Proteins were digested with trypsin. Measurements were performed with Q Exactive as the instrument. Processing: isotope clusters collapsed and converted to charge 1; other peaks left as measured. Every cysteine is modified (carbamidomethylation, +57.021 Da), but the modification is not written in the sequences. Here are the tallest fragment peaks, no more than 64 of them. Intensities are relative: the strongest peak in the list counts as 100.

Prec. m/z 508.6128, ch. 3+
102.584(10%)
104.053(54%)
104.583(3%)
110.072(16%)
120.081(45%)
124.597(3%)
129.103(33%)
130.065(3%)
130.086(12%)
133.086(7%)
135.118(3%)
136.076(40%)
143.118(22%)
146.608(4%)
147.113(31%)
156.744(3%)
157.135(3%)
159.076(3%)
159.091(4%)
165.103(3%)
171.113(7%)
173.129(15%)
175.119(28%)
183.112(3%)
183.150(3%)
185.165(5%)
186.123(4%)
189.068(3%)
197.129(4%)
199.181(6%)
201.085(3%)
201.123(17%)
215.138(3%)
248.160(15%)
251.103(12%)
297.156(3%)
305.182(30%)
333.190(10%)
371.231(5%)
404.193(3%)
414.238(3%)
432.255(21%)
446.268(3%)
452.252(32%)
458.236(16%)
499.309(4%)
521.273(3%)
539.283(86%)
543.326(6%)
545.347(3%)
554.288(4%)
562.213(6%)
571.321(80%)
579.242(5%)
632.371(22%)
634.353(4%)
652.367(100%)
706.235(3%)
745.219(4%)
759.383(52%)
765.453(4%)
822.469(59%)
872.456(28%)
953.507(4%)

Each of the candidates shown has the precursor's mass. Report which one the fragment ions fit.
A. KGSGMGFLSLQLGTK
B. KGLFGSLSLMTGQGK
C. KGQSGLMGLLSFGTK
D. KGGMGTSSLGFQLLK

Chosen: C (KGQSGLMGLLSFGTK). Counting the matched b and y ions gives 4 for A, 3 for B, 13 for C and 2 for D.

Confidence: 0.99
Peak labels: 104.05 -> M immonium, 120.08 -> F immonium, 129.10 -> y1-18, 130.09 -> y1-17, 143.12 -> GL-28 internal, 147.11 -> y1, 159.08 -> GT internal, 171.11 -> GL internal, 173.13 -> LS-28 internal, 183.11 -> LS-18 internal, 186.12 -> b2, 189.07 -> MG internal, 201.12 -> LS internal, 248.16 -> y2, 297.16 -> b3-17, 305.18 -> y3, 371.23 -> GLLS internal, 452.25 -> y4, 458.24 -> b5, 521.27 -> y5-18, 539.28 -> y5, 543.33 -> a6, 554.29 -> b6-17, 571.32 -> b6, 634.35 -> y6-18, 652.37 -> y6, 759.38 -> b8, 765.45 -> y7, 822.47 -> y8, 953.51 -> y9